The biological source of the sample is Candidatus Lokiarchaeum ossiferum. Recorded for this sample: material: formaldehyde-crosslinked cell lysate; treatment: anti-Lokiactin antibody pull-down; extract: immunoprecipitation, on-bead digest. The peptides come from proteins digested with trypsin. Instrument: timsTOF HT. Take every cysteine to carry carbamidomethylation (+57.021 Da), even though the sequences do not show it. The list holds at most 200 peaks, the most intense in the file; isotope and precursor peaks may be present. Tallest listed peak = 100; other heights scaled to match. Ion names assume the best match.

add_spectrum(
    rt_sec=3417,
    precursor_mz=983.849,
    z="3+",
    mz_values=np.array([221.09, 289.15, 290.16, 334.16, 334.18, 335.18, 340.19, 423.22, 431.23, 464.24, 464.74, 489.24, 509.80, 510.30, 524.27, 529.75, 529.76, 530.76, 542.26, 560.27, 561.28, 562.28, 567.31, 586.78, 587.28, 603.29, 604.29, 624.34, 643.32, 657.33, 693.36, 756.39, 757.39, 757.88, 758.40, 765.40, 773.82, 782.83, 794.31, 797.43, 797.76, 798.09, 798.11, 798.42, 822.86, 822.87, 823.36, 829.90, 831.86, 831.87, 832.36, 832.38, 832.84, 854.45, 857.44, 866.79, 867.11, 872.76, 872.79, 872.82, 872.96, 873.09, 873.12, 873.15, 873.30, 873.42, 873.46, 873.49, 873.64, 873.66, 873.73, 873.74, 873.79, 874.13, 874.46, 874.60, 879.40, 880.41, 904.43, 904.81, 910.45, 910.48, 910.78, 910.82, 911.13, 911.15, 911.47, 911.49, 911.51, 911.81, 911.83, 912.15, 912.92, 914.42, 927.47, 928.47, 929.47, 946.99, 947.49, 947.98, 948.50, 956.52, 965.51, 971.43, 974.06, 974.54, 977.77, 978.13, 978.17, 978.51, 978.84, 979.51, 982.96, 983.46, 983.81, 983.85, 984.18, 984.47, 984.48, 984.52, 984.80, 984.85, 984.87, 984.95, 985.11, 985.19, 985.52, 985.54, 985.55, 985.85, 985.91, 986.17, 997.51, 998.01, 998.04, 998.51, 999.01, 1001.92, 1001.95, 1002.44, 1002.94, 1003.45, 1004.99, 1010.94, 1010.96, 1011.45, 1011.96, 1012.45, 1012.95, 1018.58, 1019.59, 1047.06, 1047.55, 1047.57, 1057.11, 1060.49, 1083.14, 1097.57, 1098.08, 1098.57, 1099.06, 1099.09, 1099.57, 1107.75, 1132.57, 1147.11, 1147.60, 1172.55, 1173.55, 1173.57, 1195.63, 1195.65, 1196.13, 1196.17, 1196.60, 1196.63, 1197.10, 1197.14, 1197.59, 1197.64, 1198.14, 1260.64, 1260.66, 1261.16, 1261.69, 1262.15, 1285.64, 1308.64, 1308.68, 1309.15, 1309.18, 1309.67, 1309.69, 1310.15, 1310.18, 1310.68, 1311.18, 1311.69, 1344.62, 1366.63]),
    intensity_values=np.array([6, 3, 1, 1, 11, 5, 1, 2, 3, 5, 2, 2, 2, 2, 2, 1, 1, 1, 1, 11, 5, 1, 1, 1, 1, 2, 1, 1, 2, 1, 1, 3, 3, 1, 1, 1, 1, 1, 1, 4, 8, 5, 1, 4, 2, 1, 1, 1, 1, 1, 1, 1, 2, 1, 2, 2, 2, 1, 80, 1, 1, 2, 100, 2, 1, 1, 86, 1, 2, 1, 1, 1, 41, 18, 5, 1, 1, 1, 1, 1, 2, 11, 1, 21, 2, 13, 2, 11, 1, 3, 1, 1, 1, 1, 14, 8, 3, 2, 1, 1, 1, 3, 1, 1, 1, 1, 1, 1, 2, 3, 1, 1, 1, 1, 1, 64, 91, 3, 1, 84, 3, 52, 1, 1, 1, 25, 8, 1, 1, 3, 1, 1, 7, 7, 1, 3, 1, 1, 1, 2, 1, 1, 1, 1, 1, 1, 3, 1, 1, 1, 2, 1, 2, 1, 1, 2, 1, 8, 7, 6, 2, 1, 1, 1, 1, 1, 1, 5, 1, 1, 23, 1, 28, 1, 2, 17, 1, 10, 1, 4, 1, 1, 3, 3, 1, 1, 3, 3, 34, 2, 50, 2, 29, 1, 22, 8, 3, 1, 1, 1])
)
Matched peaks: y(9) at 1018.58, y(9)++ at 509.80, y(10)++ +N[Deamidated] at 567.31, y(17)++ at 946.99, y(18)++ +T at 997.51, y(19)++ +V at 1047.06, y(20)++ +T at 1097.57, y(21)++ +V at 1147.11, y(22)++ +P at 1195.63, y(24)++ +PE at 1308.68, y(24)+++ at 872.79, y(25)+++ +L at 910.48, b(2) +GY at 221.09, b(3) +L at 334.18, b(4) +P at 431.23, b(5) +E at 560.27, b(6) +P at 657.33, b(7) +V at 756.39, b(8) +T at 857.44, b(9) +V at 956.52, b(5)-H2O at 542.26, prec-NH3+++ at 978.17, prec+++ at 983.85, internal-LPE at 340.19, internal-PEPV at 423.22, internal-PEPVT at 524.27, b(3) iso1 at 335.18, y(9)++ iso1 at 510.30, b(5) iso1 at 561.28, b(5) iso2 at 562.28, y(25)+++ iso1 at 910.82, y(25)+++ iso2 at 911.15, y(25)+++ iso3 at 911.49, y(17)++ iso1 at 947.49, prec-NH3+++ iso1 at 978.51, prec-NH3+++ iso2 at 978.84, prec+++ iso1 at 984.18, prec+++ iso2 at 984.52, prec+++ iso3 at 984.85, y(18)++ iso1 at 998.01, y(18)++ iso2 at 998.51, y(18)++ iso3 at 999.01, y(20)++ iso1 at 1098.08, y(22)++ iso1 at 1196.13, y(22)++ iso2 at 1196.63, y(22)++ iso3 at 1197.14, y(24)++ iso1 at 1309.18, y(24)++ iso2 at 1309.69, y(24)++ iso3 at 1310.18
Best hit: GYLPEPVTVTWNSGTLTN[Deamidated]GVRTFPSVR (0.85); another sequence or form (0.15)
Modified residues: deamidation on N18 | Chemical formula: C133H205N35O41 | Calculated mass: 2948.5032 Da | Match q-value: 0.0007 | Residues the ladder does not order: G1-Y2, W11-T17, G19-R27